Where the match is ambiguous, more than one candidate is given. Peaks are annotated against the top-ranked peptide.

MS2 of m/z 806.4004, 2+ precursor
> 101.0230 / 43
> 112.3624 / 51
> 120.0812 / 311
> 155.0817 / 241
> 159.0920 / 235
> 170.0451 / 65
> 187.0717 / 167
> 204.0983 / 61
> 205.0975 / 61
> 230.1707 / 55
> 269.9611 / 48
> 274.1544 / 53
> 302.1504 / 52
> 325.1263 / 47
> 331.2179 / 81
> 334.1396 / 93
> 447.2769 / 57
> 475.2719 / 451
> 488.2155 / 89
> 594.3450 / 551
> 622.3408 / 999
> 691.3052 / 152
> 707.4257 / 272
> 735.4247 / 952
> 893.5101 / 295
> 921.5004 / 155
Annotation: 622.3408 -> b4, 735.4247 -> b5, 594.3450 -> a4, 475.2719 -> b3, 120.0812 -> immonium F, 893.5101 -> a6, 707.4257 -> a5, 155.0817 -> internal-PG, 159.0920 -> immonium W, 187.0717 -> y2-NH3, 921.5004 -> b6, 691.3052 -> y7, 334.1396 -> internal-FGE, 488.2155 -> internal-PGFGE, 331.2179 -> b1, 205.0975 -> internal-GF, 204.0983 -> y2, 447.2769 -> a3, 230.1707 -> intact tag, 302.1504 -> internal-PGF
Top hit: [TMT6plex]-TGSFLWPGFGENA (confident, 99%)
Formula: C73[13C]4H107N16[15N]O21; Monoisotopic mass: 1610.7932 Da; Cleavages seen: 6 of 12; Protein: phosphoenolpyruvate carboxykinase (GTP) (pck2, Q6P3H6); Residues: 533-545; Organism: Danio rerio; Precursor neutral mass: 1610.786 Da

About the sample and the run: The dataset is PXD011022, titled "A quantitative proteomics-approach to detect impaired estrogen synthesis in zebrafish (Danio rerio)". Sample from Danio rerio. Recorded for this sample: material: liver; time: 21 days exposure. Peptides were produced with trypsin as the protease. Mass spectrometer: Q Exactive.